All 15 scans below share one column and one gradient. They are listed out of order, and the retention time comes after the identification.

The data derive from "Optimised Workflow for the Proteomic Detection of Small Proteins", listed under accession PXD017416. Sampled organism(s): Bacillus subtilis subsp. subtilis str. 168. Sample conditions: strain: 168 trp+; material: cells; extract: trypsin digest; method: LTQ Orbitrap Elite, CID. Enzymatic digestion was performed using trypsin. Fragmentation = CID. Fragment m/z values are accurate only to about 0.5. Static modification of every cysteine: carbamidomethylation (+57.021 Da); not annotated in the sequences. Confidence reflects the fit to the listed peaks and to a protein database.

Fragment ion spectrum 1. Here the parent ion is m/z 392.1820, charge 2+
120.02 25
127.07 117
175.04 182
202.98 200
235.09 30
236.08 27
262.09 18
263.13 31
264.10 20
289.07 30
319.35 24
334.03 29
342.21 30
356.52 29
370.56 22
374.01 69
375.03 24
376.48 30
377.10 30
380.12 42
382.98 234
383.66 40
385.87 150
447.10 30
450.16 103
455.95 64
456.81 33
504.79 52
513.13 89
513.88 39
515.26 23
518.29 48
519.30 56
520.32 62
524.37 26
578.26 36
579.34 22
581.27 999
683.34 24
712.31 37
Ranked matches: {"AMMMTAK": 0.95}
Identified fragments: {"y5": 581.27, "parent-H2O++": 382.98, "b2": 202.98, "a2": 175.04, "y4": 450.16, "y6": 712.31, "b4-H2O": 447.10, "b3": 334.03, "y3": 319.35}
Retention time: 22.8 min

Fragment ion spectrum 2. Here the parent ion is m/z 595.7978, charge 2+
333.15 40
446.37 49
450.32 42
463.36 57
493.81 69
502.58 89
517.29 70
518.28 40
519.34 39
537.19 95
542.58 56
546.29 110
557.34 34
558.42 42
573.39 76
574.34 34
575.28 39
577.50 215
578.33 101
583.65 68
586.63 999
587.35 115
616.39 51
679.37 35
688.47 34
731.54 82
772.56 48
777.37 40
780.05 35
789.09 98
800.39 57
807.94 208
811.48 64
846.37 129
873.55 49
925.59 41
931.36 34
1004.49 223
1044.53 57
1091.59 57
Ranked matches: {"VSGTDDQDLIK": 0.99}
Identified fragments: {"parent-H2O++": 586.63, "y9": 1004.49, "y7": 846.37, "y10++": 546.29, "y9++": 502.58, "y6": 731.54, "b10": 1044.53, "b8-H2O": 800.39, "y10": 1091.59, "y5": 616.39, "b6": 575.28, "b6-H2O": 557.34, "b9": 931.36}
Retention time: 44.4 min

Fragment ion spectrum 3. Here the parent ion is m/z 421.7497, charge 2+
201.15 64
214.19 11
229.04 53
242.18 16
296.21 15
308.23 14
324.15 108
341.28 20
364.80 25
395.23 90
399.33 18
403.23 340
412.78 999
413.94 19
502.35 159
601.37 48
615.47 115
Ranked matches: {"QLVVPMR": 0.95}
Identified fragments: {"parent-H2O++": 412.78, "y3": 403.23, "y4": 502.35, "b3-NH3": 324.15, "y5": 601.37, "b3": 341.28, "b2": 242.18, "a2": 214.19}
Retention time: 51.6 min

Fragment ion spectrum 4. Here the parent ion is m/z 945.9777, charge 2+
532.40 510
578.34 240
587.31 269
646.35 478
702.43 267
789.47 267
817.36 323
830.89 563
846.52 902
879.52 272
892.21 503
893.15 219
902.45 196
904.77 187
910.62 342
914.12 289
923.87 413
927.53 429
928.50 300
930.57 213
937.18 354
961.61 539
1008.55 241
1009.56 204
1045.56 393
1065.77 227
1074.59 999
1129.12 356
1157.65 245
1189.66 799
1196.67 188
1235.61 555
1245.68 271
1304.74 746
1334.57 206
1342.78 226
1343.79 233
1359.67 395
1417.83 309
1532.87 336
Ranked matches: {"TEKDIDDLDSLNPFLR": 0.99}
Identified fragments: {"y9": 1074.59, "y7": 846.52, "y10": 1189.66, "y11": 1304.74, "y14++": 830.89, "y8": 961.61, "y4": 532.40, "y5": 646.35, "b12": 1359.67, "b9": 1045.56, "parent-H2O++": 937.18, "y13": 1532.87, "b7": 817.36, "y12": 1417.83, "b11": 1245.68, "b5": 587.31, "b6": 702.43, "a7": 789.47, "b8": 930.57}
Retention time: 122.1 min

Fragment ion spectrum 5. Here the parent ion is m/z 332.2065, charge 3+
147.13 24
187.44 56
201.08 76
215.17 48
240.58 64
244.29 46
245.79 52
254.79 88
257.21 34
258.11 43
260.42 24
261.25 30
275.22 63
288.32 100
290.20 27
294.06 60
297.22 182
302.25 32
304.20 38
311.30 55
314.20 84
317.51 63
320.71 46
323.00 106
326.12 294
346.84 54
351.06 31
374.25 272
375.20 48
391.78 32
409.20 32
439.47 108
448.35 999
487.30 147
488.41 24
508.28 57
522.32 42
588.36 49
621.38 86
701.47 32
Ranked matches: {"VGHITLVQK": 0.99}
Identified fragments: {"y8++": 448.35, "parent-H2O+++": 326.12, "y3": 374.25, "y4": 487.30, "y8-H2O++": 439.47, "b5++": 254.79, "b6": 621.38, "y2": 275.22, "b3": 294.06, "b5": 508.28, "b6++": 311.30, "y5": 588.36, "y3 isotope": 375.20, "y4++": 244.29, "y2-NH3": 258.11, "y6": 701.47, "y4 isotope": 488.41, "y1": 147.13}
Retention time: 26.0 min

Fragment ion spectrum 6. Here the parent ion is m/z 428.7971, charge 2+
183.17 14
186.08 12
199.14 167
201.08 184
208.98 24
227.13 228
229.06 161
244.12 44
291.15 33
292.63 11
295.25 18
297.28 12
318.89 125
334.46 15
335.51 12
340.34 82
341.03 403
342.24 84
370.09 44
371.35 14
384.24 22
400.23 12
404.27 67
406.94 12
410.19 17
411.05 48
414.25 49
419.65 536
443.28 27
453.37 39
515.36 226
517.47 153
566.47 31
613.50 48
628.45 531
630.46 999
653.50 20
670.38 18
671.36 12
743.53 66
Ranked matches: {"ILLLISGK": 0.99}
Identified fragments: {"y6": 630.46, "parent-H2O++": 419.65, "b2": 227.13, "a2": 199.14, "y5": 517.47, "b3": 340.34, "y4": 404.27, "y7": 743.53, "y6-NH3": 613.50, "b4": 453.37, "y3": 291.15, "b5": 566.47, "b6": 653.50}
Retention time: 85.9 min

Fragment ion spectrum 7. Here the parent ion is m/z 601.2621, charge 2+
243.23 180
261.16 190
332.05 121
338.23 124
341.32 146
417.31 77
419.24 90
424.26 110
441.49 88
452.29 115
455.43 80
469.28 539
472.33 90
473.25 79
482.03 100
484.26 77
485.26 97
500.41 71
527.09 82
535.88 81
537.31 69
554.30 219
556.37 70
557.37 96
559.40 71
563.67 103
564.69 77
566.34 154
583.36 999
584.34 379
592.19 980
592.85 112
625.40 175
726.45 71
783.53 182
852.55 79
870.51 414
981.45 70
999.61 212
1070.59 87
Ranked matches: {"MAESGTASEYR": 0.99}
Identified fragments: {"parent-H2O++": 592.19, "y8": 870.51, "y4": 554.30, "y9": 999.61, "y7": 783.53, "y5": 625.40, "y2": 338.23, "b4": 419.24, "y10": 1070.59, "y10++": 535.88, "y8-H2O": 852.55, "y6": 726.45, "y9++": 500.41, "b6-H2O": 559.40, "y9-H2O": 981.45, "y4-NH3": 537.31}
Retention time: 19.4 min

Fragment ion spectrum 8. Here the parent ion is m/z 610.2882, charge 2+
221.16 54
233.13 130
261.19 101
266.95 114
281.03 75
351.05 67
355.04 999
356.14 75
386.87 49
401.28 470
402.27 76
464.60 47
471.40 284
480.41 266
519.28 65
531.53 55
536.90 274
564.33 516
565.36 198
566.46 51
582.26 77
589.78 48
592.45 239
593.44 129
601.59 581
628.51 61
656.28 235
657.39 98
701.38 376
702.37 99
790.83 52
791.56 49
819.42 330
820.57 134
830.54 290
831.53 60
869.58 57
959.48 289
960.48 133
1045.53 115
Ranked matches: {"FLEEHYPER": 0.99}
Identified fragments: {"parent-H2O++": 601.59, "y4": 564.33, "y3": 401.28, "y5": 701.38, "b6": 819.42, "y6": 830.54, "y7": 959.48, "y7-H2O++": 471.40, "y8++": 536.90, "y7++": 480.41, "b5": 656.28, "y4 isotope": 565.36, "b6 isotope": 820.57, "y7 isotope": 960.48, "a2": 233.13, "b8": 1045.53, "b2": 261.19, "y5 isotope": 702.37, "b5 isotope": 657.39, "y3 isotope": 402.27, "b4": 519.28, "y6 isotope": 831.53}
Retention time: 43.2 min

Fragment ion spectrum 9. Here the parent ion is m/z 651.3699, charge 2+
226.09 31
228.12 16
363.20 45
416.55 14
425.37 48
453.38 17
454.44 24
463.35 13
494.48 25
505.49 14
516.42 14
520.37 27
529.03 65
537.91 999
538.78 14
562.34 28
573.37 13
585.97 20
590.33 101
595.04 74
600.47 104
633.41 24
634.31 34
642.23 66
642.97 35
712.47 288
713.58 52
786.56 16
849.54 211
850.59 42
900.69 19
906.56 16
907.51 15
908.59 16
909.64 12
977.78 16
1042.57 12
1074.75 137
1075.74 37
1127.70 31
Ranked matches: {"INPQHPVLIDR": 0.99}
Identified fragments: {"y9++": 537.91, "y6": 712.47, "y7": 849.54, "y9": 1074.75, "b5": 590.33, "y10++": 595.04, "y9-H2O++": 529.03, "y6 isotope": 713.58, "y7 isotope": 850.59, "y9 isotope": 1075.74, "b10": 1127.70, "a5": 562.34, "y10-H2O++": 585.97, "b2": 228.12}
Retention time: 46.3 min

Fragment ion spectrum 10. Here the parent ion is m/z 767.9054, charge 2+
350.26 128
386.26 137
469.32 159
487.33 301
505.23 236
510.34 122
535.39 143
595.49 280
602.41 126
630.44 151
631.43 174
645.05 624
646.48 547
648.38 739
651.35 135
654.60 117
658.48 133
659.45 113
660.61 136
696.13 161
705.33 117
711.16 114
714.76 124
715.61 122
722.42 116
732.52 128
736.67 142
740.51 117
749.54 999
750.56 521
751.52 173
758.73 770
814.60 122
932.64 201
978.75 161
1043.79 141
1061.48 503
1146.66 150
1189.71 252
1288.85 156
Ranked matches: {"FVVKEDEEAVLEK": 0.99}
Identified fragments: {"parent-H2O++": 758.73, "y11++": 645.05, "y9": 1061.48, "y10++": 595.49, "y10": 1189.71, "y8": 932.64, "y11": 1288.85, "b11++": 630.44, "b10": 1146.66}
Retention time: 62.7 min

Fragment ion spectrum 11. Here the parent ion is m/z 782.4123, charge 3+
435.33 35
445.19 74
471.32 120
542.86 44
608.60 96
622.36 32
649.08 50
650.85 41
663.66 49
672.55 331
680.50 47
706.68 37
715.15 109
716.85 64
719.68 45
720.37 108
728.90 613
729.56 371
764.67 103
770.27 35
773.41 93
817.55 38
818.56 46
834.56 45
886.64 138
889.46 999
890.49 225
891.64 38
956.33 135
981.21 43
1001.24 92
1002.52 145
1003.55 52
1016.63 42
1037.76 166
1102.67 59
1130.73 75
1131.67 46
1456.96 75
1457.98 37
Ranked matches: {"RNYPELISELQIPLDEYPR": 0.99}
Identified fragments: {"y7": 889.46, "b12++": 728.90, "b11++": 672.55, "y7 isotope": 890.49, "b17++": 1037.76, "y8": 1002.52, "b7": 886.64, "b16++": 956.33, "b12-H2O++ or b12-NH3++": 720.37, "b10++": 608.60, "b6": 773.41, "y9": 1130.73, "b12": 1456.96, "b9": 1102.67, "y8 isotope": 1003.55, "b11-H2O++": 663.66, "y9 isotope": 1131.67, "b9-H2O++": 542.86, "b12 isotope": 1457.98, "y3": 435.33, "y10++": 622.36}
Retention time: 123.9 min

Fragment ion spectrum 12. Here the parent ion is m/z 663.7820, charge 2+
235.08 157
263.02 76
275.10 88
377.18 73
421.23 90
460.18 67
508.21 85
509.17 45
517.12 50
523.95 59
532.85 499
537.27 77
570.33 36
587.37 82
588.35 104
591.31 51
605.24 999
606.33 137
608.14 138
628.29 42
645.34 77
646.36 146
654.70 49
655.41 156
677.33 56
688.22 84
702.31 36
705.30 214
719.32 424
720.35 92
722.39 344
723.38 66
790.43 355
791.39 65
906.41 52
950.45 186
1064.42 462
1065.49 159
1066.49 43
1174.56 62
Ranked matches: {"YVNCANPSCNK": 0.99}
Identified fragments: {"y5": 605.24, "y9++": 532.85, "y9": 1064.42, "y6": 719.32, "y7": 790.43, "b6": 722.39, "b6-NH3": 705.30, "y8": 950.45, "y9 isotope": 1065.49, "a2": 235.08, "b5": 608.14, "y5 isotope": 606.33, "y5-NH3": 588.35, "y6 isotope": 720.35, "y3": 421.23, "y4": 508.21, "b4": 537.27, "b2": 263.02, "b3": 377.18, "b6 isotope": 723.38, "b8": 906.41, "b5-NH3": 591.31, "parent-H2O++": 654.70, "y6-NH3": 702.31}
Retention time: 14.4 min

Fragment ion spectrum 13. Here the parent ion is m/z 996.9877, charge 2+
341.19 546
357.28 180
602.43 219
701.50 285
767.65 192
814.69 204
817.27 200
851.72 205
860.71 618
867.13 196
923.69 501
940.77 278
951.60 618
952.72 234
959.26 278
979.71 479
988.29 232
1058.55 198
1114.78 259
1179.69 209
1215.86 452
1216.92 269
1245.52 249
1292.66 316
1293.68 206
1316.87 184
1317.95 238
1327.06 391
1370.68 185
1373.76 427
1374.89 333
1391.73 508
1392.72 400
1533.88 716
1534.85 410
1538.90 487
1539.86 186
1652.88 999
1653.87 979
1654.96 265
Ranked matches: {"ICSVCGTTYHLVFNPPK": 0.99}
Identified fragments: {"b14": 1652.88, "b14 isotope": 1653.87, "y13": 1533.88, "y15++": 860.71, "y8": 951.60, "y3": 341.19, "b12": 1391.73, "b13": 1538.90, "y10": 1215.86, "y12": 1373.76, "y13 isotope": 1534.85, "b12 isotope": 1392.72, "y12 isotope": 1374.89, "b11": 1292.66, "y6": 701.50, "y16++": 940.77, "y10 isotope": 1216.92, "y9": 1114.78, "y8 isotope": 952.72, "parent-H2O++": 988.29, "y5": 602.43, "b10": 1179.69, "b11 isotope": 1293.68, "y15-H2O++": 851.72, "y7": 814.69, "y14++": 817.27, "y13++": 767.65, "b13 isotope": 1539.86, "y11": 1316.87}
Retention time: 78.5 min

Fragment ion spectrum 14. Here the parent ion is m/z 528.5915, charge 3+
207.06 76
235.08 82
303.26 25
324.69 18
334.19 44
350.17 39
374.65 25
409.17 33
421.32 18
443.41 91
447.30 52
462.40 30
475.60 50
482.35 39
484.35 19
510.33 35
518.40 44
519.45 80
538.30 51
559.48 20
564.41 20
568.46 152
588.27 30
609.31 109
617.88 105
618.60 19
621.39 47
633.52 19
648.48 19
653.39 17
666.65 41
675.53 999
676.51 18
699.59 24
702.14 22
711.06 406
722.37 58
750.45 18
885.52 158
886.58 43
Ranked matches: {"YADVGSLKEPDFDK": 0.99}
Identified fragments: {"y12++": 675.53, "y13++": 711.06, "y10++": 568.46, "y11-NH3++ or y11-H2O++": 609.31, "y11++": 617.88, "b2": 235.08, "a2": 207.06, "y5": 621.39, "b3": 350.17, "b9++": 482.35, "y3": 409.17, "b11++": 588.27}
Retention time: 68.1 min

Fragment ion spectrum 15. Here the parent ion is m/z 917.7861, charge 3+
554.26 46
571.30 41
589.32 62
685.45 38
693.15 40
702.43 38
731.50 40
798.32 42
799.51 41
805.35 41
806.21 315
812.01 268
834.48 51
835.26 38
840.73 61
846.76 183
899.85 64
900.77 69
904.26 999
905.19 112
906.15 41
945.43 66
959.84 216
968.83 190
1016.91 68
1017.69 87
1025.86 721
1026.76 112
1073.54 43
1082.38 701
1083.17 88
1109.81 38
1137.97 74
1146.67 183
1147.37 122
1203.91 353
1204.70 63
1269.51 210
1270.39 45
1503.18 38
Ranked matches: {"TLMNELNEPVPESEIIHSLEEAEK": 0.99}
Identified fragments: {"y16++": 904.26, "y18++": 1025.86, "y19++": 1082.38, "y21++": 1203.91, "y14++": 806.21, "y17-H2O++ or y17-NH3++": 959.84, "y22++": 1269.51, "y17++": 968.83, "y20++": 1146.67, "y22+++ or y15-H2O++": 846.76, "b18++": 1017.69, "b8": 945.43, "b5": 589.32, "b7-H2O": 798.32, "y7": 805.35, "y12++": 693.15, "b6-NH3": 685.45, "b6": 702.43}
Retention time: 128.4 min